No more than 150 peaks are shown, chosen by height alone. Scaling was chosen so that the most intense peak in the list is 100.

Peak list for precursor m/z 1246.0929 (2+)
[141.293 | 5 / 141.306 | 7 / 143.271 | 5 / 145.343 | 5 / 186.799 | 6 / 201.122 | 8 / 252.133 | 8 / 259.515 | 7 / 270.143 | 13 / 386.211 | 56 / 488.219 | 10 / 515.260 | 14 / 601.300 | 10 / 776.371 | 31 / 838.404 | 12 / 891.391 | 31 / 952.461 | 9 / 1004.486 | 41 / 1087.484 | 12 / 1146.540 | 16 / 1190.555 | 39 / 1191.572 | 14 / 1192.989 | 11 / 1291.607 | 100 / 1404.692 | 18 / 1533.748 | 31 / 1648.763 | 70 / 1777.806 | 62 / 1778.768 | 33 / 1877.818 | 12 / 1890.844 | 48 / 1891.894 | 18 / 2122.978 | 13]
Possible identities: {"ISPATMLEDEITWLDNFEPNR": "99%"}
PTMs: none; Bonds covered: 14 of 20; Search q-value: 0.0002; Protein: Ubiquitin carboxyl-terminal hydrolase 24 (USP24, Q9UPU5); Position in protein: 1532-1552; Species: Homo sapiens; Order not fixed by the main ion series: I1-S2, P3-A4, T5-M6, N16-F17, P19-R21
Labelled peaks: b2 201.122, PAT-H2O internal 252.133, PAT internal 270.143, y3 386.211, y4 515.260, b6 601.300, y6 776.371, y7 891.391, y8 1004.486, b10 1087.484, y9 1190.555, y10 1291.607, y11 1404.692, y12 1533.748, y13 1648.763, y14 1777.806, y17 2122.978

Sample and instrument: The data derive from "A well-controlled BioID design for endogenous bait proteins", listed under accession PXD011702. The analysed material came from Homo sapiens. Recorded for this sample: strain: HCT116; material: cells; treatment: doxorubicin and biotin; dose: doxorubicin 1 µM; biotin 50 µM; time: 24 h; medium: McCoy's 5A with dialyzed FBS; extract: streptavidin enrichment of biotinylated proteins. The protease used was trypsin. The data come from Q Exactive. These are deconvoluted peaks, so an ion of higher charge, the precursor included, can appear at its 1+ m/z.